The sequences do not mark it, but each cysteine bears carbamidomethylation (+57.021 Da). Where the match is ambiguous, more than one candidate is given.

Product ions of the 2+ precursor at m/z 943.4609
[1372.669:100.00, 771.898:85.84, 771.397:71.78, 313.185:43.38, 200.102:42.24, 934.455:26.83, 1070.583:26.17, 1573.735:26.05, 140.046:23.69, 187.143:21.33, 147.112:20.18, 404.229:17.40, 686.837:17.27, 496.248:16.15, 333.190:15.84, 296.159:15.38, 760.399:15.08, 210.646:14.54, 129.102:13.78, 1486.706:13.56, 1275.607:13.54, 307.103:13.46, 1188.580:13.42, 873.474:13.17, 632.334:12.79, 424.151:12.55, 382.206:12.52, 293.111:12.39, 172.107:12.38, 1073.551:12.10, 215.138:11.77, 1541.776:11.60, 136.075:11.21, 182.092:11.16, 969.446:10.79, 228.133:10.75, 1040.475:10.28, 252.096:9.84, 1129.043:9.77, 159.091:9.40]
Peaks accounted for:
147.112 → y1 +K
333.190 → y2 +W
404.229 → y3 +A
632.334 → y5 +EV
760.399 → y6 +Q
873.474 → y7 +L
1073.551 → y9 +EA
1188.580 → y10 +D
1275.607 → y11 +S
1372.669 → y12 +P
686.837 → y12^2
1486.706 → y13 +N
1573.735 → y14 +S
200.102 → b2 +QA
313.185 → b3 +I
129.102 → y1-H2O
182.092 → b2-H2O
296.159 → b3-NH3
382.206 → b4-H2O
496.248 → b5-H2O
172.107 → a2
934.455 → precursor-H2O^2
159.091 → imm(W)
Leading candidate: QAISNPSDEALQEVAWK (0.90)
PTMs: none | Elemental formula: C82H128N22O29 | Theoretical neutral mass: 1884.9218 Da | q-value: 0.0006 | Protein: Protein FAM49B-like (LOC116296881, A0A6P8I001) | Observed mass: 1884.907 Da | Stretches of unproven order: Q1-A2, E9-A10, E13-V14

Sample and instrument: The sample material stems from Actinia fragacea. Sample conditions: extract: SDT buffer protein extract, trypsin digest. Protease for the digest: trypsin. The measurements were made on Q Exactive HF.